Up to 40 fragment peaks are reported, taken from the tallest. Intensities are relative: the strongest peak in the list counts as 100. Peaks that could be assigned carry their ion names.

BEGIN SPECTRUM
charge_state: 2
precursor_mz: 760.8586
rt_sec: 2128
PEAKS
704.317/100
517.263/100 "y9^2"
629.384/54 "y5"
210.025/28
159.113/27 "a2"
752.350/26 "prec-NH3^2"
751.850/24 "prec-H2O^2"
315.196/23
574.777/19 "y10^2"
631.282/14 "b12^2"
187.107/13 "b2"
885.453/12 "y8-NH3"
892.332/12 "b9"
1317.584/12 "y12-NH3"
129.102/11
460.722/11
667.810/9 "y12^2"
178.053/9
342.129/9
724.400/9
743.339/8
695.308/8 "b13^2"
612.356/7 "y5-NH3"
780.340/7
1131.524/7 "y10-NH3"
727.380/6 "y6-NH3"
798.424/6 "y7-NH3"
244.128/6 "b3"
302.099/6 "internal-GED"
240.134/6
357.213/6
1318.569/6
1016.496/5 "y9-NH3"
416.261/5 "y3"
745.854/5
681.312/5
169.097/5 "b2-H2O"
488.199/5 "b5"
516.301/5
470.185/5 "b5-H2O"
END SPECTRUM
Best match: SVGEDMSADGRRQL
Estimated confidence: 99%
Mods: none
Elemental formula: C59H101N21O24S
Monoisotopic mass: 1519.7049 Da
Precursor mass error: -1.5 ppm
Matched intensity: 62%
Cleavages seen: 8 of 13
Observed mass: 1519.703 Da
Residues the ladder does not order: S1-V2, M6-D9, G10-R11

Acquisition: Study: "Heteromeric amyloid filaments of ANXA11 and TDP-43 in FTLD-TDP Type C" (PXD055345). The sample is from Homo sapiens. The sample: material: prefrontal cortex, sarkosyl-insoluble filament extract; clinical group: FTLD-TDP type C; extract: sarkosyl-insoluble, chymotrypsin digest; fraction: 2. The digest was prepared with chymotrypsin. Mass spectrometer: Q Exactive Plus. Fragmentation method: HCD.